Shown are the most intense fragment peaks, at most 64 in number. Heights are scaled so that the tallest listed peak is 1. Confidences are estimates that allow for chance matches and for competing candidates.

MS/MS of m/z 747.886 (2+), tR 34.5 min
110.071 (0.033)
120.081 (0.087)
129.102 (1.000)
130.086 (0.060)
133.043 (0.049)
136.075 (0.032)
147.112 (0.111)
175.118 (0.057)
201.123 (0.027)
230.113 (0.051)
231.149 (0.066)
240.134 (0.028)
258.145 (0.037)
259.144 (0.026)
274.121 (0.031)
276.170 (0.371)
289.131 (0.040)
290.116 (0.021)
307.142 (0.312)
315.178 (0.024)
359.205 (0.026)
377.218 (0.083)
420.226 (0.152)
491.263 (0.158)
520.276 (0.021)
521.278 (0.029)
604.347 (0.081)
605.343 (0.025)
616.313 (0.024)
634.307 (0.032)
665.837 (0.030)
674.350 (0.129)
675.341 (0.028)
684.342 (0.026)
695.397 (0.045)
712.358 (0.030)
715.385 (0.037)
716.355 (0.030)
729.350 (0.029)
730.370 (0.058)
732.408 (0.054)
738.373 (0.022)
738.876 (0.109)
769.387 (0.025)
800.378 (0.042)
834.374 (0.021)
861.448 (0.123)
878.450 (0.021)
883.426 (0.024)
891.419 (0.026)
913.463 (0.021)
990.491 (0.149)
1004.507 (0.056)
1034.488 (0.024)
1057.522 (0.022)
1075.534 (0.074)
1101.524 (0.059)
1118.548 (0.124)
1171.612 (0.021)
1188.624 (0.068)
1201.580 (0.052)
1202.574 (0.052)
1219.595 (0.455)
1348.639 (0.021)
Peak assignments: 147.112 [y1], 307.142 [y2], 420.226 [y3], 491.263 [y4], 604.347 [y5], 732.408 [y6], 861.448 [y7], 990.491 [y8], 1118.548 [y9], 1219.595 [y10], 674.350 [y11++], 276.170 [b2], 377.218 [b3], 891.419 [b7], 1004.507 [b8], 1075.534 [b9], 1188.624 [b10], 129.102 [y1-H2O], 130.086 [y1-NH3], 289.131 [y2-H2O], 290.116 [y2-NH3], 715.385 [y6-NH3], 1101.524 [y9-NH3], 1201.580 [y10-H2O], 1202.574 [y10-NH3], 259.144 [b2-NH3], 359.205 [b3-H2O], 616.313 [b5-H2O], 1057.522 [b9-H2O], 738.876 [parent-H2O++], 230.113 [internal TQ], 274.121 [internal LC[Carbamidomethyl]], 120.081 [imm F], 133.043 [imm C(cam)]
Match: FKTQEEQLALC[Carbamidomethyl]K, 0.99
Mods: carbamidomethylation on C11 | Theoretical neutral mass: 1493.7548 Da | Share of listed intensity explained: 82% | Bond coverage: 11 of 11 | Neutral mass: 1493.757 Da | Order not fixed by the main ion series: none

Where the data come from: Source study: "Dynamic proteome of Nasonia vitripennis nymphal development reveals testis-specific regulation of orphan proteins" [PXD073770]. The sample originates from Nasonia vitripennis. Digestion protease: trypsin. The experiment used Q Exactive HF as its mass spectrometer.